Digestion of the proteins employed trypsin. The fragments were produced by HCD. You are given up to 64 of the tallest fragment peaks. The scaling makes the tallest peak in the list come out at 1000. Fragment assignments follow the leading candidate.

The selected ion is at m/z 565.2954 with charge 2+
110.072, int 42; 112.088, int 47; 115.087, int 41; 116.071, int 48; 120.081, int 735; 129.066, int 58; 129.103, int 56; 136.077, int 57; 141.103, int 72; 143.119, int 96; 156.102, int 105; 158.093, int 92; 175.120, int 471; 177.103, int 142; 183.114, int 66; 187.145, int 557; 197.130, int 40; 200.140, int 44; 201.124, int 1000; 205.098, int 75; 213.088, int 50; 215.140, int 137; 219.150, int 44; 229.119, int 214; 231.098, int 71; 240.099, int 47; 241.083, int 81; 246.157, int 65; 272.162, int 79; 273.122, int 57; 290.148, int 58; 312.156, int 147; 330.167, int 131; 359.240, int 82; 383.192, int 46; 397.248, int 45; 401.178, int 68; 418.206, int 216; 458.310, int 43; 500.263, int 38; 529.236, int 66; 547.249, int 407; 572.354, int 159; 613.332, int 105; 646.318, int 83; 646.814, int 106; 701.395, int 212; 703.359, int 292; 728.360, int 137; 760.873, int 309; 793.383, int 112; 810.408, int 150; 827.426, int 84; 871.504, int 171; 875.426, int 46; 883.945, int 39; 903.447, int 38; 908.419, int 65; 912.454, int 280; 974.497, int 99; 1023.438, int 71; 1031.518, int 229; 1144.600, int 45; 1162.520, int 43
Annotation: [(175.120, "y(1)"), (246.157, "y(2)"), (359.240, "y(3)"), (458.310, "y(4)"), (572.354, "y(5)"), (701.395, "y(6)"), (871.504, "y(8)"), (158.093, "y(1)-17"), (241.083, "b(2)-18"), (231.098, "a(2)"), (112.088, "immonium R-17")]
Sequences that fit:
* EEGLENVIAR, 99%
Modified residues: none
Chemical formula: C47H80N14O18
Precursor error: -1.1 ppm
Explained intensity: 17%
Bond coverage: 7 of 9
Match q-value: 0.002
Measured neutral mass: 1128.576 Da